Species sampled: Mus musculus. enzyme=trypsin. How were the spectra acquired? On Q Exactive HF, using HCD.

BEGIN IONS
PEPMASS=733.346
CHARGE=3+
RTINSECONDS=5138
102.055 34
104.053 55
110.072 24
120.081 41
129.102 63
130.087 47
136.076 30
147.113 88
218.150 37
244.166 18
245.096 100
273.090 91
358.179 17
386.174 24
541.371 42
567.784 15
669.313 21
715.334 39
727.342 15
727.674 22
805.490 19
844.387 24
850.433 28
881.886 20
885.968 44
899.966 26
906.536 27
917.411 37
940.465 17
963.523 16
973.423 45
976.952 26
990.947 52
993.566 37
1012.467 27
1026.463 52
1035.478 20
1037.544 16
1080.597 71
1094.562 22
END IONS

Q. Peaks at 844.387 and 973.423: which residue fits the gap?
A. The step is 129.036; glutamate (E) has residue mass 129.043 and matches it.

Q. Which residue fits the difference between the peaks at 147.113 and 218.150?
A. The interval measures 71.037 and matches alanine (A), residue mass 71.037.

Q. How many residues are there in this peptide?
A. Residues: 19.

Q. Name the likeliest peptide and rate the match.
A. (ac)-ARGSVSDEEMMELREAFAK, 99%

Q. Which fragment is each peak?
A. imm. E at 102.055, imm. M at 104.053, imm. F at 120.081, y1-18 at 129.102, y1-17 at 130.087, y1 at 147.113, y2 at 218.150, y11-17^2 at 669.313, b7 at 715.334, prec-18^3 at 727.342, prec-17^3 at 727.674, b8 at 844.387, b15^2 at 881.886, b16^2 at 917.411, y8 at 963.523, b9 at 973.423, b17^2 at 990.947, b18^2 at 1026.463, y9 at 1094.562

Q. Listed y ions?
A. y1, y2, y8 and y9.

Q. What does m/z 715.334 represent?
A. Peak at m/z 715.334, assigned b7: the first 7 residues (ARGSVSD), charge 1+.

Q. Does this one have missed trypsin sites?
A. Missed sites: 2, after R2 and R14.